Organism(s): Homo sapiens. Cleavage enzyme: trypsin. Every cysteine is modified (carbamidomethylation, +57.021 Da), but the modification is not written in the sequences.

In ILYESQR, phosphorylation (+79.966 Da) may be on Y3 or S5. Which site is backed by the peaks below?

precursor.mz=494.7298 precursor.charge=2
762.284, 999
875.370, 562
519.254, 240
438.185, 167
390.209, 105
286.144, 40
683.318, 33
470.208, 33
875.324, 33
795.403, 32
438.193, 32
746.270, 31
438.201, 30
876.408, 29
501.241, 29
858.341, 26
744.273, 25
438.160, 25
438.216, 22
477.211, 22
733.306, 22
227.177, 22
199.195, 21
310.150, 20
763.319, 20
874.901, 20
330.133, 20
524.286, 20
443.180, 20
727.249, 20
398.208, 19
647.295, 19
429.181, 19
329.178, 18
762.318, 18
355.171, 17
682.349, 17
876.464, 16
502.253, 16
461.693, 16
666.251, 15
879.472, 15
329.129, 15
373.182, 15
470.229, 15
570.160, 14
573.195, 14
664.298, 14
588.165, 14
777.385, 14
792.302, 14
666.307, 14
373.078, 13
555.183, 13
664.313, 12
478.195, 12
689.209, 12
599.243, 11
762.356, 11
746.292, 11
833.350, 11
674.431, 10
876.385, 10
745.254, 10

Take y3 at 390.209, b3 at 470.208 and y4 at 519.254: this evidence fits Y3 and not S5. The modification is on Y3: ILY[Phospho]ESQR.

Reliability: secure
Peaks accounted for:
390.209  y3
519.254  y4
762.284  y5
875.370  y6
438.185  y6++
227.177  b2
470.208  b3
599.243  b4
373.182  y3-NH3
501.241  y4-H2O
744.273  y5-H2O
745.254  y5-NH3
858.341  y6-NH3
429.181  y6-H2O++
373.078  int. Y[Phospho]E
573.195  int. LY[Phospho]ES